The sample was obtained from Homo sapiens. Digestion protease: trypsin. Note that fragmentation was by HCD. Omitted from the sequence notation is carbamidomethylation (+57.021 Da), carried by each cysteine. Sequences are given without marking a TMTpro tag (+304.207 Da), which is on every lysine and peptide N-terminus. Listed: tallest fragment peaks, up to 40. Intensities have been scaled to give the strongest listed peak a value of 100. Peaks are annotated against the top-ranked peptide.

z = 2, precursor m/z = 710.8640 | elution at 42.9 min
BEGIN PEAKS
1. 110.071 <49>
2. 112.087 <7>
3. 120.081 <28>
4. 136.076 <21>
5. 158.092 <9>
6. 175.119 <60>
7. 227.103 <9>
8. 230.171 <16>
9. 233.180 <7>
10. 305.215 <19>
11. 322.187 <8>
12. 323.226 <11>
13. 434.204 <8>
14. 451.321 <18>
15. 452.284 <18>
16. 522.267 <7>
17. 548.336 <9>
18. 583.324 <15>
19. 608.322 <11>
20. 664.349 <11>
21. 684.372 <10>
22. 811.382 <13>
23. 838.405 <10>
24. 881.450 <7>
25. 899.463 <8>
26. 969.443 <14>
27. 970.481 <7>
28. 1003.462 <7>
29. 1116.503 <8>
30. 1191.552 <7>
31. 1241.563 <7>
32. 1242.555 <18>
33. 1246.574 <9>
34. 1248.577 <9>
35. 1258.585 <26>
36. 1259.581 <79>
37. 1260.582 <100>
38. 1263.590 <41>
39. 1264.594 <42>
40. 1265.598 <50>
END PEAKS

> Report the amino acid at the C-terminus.
Arginine, R.

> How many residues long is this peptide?
Residues: 9.

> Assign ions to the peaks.
175.119: y1
522.267: y4
838.405: y7
969.443: y8
452.284: b1
583.324: b2
684.372: b3
899.463: b5
158.092: y1-NH3
434.204: y3-NH3
881.450: b5-H2O
112.087: imm. R-NH3
120.081: imm. F
305.215: tag ion

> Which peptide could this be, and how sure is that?
FMTQSAFER [confident]

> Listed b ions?
b1, b2, b3 and b5.

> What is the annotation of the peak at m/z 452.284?
m/z 452.284 is b1: the first residue (F), charge 1+.

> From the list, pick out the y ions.
y1, y4, y7 and y8.